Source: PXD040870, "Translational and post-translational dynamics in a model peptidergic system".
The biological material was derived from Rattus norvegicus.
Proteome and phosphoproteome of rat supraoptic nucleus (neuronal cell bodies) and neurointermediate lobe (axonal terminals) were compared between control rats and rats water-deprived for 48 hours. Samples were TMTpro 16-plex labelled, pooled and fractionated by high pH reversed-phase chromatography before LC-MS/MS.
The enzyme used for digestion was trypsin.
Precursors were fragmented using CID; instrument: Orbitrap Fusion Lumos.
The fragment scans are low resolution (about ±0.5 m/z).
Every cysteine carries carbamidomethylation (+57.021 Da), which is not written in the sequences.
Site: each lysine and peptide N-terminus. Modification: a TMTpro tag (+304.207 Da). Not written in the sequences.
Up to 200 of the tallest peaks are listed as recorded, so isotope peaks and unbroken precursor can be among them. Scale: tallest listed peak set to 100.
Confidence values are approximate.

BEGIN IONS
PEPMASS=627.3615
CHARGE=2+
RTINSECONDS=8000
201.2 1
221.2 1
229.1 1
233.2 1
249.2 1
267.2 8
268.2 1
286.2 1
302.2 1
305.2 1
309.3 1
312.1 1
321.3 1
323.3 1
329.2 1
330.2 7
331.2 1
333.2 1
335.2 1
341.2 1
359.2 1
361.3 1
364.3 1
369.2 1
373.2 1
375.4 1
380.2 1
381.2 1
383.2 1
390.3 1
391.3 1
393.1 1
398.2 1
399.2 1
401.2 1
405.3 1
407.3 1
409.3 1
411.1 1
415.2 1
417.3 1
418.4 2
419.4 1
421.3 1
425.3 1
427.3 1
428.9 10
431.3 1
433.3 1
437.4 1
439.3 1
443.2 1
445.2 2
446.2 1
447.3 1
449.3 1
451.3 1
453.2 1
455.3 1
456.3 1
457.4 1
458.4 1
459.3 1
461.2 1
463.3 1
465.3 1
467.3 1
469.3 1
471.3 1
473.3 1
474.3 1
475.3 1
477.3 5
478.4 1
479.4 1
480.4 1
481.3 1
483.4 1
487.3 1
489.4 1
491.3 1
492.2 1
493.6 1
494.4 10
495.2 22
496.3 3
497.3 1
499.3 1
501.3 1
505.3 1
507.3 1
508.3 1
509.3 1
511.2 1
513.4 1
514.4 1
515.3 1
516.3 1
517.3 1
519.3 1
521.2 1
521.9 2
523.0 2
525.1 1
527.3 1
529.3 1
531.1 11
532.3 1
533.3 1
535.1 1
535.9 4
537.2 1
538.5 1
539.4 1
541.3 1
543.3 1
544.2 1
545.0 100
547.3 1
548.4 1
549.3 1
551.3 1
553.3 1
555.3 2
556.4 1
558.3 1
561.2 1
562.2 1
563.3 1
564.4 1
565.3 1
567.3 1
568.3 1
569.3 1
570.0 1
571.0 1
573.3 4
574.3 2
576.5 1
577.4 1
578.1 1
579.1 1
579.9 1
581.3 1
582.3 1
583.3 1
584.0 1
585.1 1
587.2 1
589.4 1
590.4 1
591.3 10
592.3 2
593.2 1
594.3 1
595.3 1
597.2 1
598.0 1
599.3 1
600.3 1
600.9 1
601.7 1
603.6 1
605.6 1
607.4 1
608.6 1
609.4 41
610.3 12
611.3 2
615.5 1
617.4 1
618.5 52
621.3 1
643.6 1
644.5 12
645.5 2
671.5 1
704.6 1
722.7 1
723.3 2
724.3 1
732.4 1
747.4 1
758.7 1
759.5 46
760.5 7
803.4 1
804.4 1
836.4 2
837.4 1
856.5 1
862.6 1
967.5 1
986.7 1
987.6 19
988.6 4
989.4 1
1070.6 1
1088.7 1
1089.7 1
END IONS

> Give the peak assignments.
267.2 -> y2 | 495.2 -> y4 | 610.3 -> y5 | 418.4 -> b1 | 644.5 -> b3 | 759.5 -> b4 | 987.6 -> b6 | 477.3 -> y4-H2O | 618.5 -> parent-H2O^2 | 419.4 -> b1+i | 478.4 -> y4-H2O+i | 496.3 -> y4+i | 611.3 -> y5+i | 645.5 -> b3+i | 760.5 -> b4+i | 988.6 -> b6+i

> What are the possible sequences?
1) IILDPMTF	99%

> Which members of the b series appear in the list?
b1, b3, b4 and b6.

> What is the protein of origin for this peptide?
Catenin alpha-2 (Ctnna2, A0ABK0LFY4), residues 300 to 307 (shared; other genes: 1).